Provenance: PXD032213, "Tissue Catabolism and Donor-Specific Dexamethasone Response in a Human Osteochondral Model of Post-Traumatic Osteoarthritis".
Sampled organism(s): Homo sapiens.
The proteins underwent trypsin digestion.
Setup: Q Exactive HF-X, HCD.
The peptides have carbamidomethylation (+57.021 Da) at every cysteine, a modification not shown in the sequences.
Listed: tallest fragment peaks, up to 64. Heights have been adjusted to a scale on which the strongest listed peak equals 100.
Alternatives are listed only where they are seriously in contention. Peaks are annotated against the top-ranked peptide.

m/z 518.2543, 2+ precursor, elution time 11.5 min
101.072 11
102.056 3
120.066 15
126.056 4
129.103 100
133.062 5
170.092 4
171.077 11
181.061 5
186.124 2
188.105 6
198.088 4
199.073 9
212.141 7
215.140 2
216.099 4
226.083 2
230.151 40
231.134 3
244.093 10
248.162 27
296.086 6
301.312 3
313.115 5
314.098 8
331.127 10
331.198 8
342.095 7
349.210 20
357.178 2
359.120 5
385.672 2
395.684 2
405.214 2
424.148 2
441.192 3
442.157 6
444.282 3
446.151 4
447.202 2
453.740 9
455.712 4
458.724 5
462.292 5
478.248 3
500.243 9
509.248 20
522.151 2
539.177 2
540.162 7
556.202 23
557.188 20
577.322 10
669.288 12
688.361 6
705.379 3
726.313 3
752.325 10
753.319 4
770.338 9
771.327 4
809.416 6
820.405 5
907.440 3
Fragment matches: {"y1 +T": 120.066, "y2 +K": 248.162, "y3 +T": 349.210, "y4 +I": 462.292, "y5 +D": 577.322, "y6 +Q": 705.379, "y7 +D": 820.405, "y8 +S": 907.440, "b2 +QS": 216.099, "b3 +D": 331.127, "b8++": 458.724, "y1-H2O": 102.056, "y2-H2O": 230.151, "y2-NH3": 231.134, "y3-H2O": 331.198, "y4-H2O": 444.282, "y6-NH3": 688.361, "b2-H2O": 198.088, "b2-NH3": 199.073, "b3-H2O": 313.115, "b3-NH3": 314.098, "b4-NH3": 442.157, "b5-H2O": 556.202, "b5-NH3": 557.188, "b6-H2O": 669.288, "b7-H2O": 770.338, "b7-NH3": 771.327, "a1": 101.072, "a2": 188.105, "prec-H2O++": 509.248, "IT internal": 215.140, "DQ internal": 244.093, "QDI internal": 357.178, "DQD internal": 359.120, "SDQD internal": 446.151}
Likeliest peptide: QSDQDITKT (prob. 99%)
Monoisotopic mass: 1034.4880 Da | Intensity explained: 59% | Protein match: Isoform 2 of Chordin-like protein 2 (CHRDL2, Q6WN34-2) | Location: 443-451 | Protein's organism: Homo sapiens | Order taken from the database: none